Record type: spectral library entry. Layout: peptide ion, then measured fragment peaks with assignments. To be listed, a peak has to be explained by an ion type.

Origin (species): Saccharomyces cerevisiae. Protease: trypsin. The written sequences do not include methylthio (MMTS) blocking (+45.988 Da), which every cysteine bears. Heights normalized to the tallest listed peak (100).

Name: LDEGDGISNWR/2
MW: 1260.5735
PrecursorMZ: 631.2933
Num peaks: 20
102.055 17 E immonium
175.120 22 y1
201.124 54 a2
217.082 12 int(DE-CO)
229.119 61 b2
245.078 19 int(DE)
258.146 12 int(GIS)
302.100 10 int(DEG)
344.172 8 y2-NH3
361.200 12 y2
475.242 13 y3
562.276 97 y4
675.363 16 y5
732.381 100 y6
847.412 37 y7
886.425 8 y8-H2O
904.431 85 y8
1015.457 14 y9-H2O
1033.476 57 y9
1148.502 59 y10
Match confidence: 0.99

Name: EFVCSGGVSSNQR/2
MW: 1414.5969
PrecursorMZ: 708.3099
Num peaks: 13
102.055 31 a1
120.081 36 F immonium
158.093 41 y1-NH3
175.120 37 y1
249.125 63 a2
259.108 17 b2-H2O
277.120 66 b2
358.176 19 b3-H2O
591.287 38 y5
690.355 28 y6
747.372 23 y7
891.431 59 y9
1040.428 100 y10
Match confidence: 0.90

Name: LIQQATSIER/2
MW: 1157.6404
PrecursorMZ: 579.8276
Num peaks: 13
101.071 71 Q immonium
102.056 30 E immonium
175.120 31 y1
199.182 74 a2
227.178 16 b2
457.740 60 y8-H2O++
466.266 20 b4-NH3
504.284 16 y4
605.330 36 y5
676.369 63 y6
804.424 76 y7
915.477 19 y8-NH3
932.483 100 y8
Match confidence: 0.99